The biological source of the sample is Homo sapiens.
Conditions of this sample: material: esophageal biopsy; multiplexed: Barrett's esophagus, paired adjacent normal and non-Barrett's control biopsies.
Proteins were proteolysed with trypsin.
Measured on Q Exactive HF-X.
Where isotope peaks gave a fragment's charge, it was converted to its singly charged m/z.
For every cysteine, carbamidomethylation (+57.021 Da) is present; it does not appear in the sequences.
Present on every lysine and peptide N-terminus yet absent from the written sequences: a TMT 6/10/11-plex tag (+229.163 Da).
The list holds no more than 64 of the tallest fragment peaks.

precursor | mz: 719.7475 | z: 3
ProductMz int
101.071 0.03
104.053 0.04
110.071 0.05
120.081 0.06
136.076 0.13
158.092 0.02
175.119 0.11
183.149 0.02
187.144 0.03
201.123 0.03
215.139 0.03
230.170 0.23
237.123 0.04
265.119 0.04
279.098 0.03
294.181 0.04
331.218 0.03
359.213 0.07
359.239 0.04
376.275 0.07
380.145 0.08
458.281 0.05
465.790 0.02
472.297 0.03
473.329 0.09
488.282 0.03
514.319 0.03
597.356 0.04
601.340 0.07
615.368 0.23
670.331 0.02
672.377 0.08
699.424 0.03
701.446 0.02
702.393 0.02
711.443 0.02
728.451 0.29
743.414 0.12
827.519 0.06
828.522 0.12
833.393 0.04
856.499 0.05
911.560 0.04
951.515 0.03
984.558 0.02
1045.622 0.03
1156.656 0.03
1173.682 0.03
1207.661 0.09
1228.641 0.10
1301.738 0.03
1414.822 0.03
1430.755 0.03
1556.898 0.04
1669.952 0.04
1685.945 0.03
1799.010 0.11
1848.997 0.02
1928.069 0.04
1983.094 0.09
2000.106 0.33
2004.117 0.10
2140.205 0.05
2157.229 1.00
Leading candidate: ELEAALQQAKEELAR (confidence 0.99)
Formula: C88[13C]8H163N23[15N]2O30 | Monoisotopic mass: 2156.2207 Da | Mass error: -0.0 ppm | Matched intensity: 46% | Backbone bonds with an ion: 11 of 14 | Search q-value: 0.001 | From protein: Keratin, type II cytoskeletal 4 (KRT4, P19013) | Organism: Homo sapiens | Specificity: one end was not made by the enzyme
Peaks accounted for:
mz,ion
101.071,imm. Q
158.092,y1-NH3
175.119,y1
230.170,cleaved tag
331.218,a1
359.213,b1
359.239,y3
472.297,b2
488.282,y4
601.340,b3
672.377,b4
743.414,b5
856.499,b6
984.558,b7
1045.622,y7
1156.656,y8-NH3
1173.682,y8
1301.738,y9
1414.822,y10
1556.898,y12
1669.952,b11
1685.945,y13
1799.010,b12
2157.229,parent